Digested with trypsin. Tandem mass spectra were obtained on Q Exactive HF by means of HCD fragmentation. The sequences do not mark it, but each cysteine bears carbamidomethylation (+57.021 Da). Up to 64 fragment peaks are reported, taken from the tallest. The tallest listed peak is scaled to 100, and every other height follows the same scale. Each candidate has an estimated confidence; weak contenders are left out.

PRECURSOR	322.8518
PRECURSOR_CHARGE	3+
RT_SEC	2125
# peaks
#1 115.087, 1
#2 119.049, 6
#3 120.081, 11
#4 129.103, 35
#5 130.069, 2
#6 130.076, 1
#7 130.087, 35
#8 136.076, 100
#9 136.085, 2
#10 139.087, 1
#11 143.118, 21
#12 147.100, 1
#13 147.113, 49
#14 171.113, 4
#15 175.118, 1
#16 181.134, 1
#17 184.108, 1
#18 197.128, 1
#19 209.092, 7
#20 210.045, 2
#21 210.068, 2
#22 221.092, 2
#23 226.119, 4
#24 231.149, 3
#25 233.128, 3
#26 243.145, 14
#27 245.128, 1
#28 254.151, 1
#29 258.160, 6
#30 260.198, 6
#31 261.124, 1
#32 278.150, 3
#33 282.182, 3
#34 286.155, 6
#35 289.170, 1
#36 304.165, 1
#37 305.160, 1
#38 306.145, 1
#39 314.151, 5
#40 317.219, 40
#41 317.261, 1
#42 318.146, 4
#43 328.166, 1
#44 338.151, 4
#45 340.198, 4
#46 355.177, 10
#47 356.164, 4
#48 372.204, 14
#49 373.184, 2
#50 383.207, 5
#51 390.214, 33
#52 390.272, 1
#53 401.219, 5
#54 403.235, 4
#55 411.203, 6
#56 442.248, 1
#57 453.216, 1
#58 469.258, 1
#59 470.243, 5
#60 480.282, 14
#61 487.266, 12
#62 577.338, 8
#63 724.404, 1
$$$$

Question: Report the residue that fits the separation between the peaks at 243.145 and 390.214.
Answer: It works out to 147.069, which fits phenylalanine (F) (residue mass 147.068).

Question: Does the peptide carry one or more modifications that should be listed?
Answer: The answer is no.

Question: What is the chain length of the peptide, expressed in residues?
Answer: The peptide is 8 residues long.

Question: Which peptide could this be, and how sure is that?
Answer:
* NKFPYGIK - 0.99

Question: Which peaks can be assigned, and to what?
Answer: 120.08 imm. F | 129.10 y1-H2O | 130.09 y1-NH3 | 136.08 imm. Y | 143.12 internal-GI-CO | 147.11 y1 | 171.11 internal-GI | 221.09 internal-YG | 226.12 b2-NH3 | 233.13 internal-PY-CO | 243.15 b2 | 245.13 internal-FP | 260.20 y2 | 261.12 internal-PY | 289.17 y5(2+) | 317.22 y3 | 318.15 internal-PYG | 372.20 b3-H2O | 373.18 b3-NH3 | 390.21 b3 | 469.26 b4-H2O | 470.24 b4-NH3 | 480.28 y4 | 487.27 b4 | 577.34 y5 | 724.40 y6

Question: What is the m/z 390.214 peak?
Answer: The ion b3 accounts for m/z 390.214: the first 3 residues (NKF), charge 1+.

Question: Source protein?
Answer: Intracellular serine protease (isp, Q187W2), residues 22 to 29.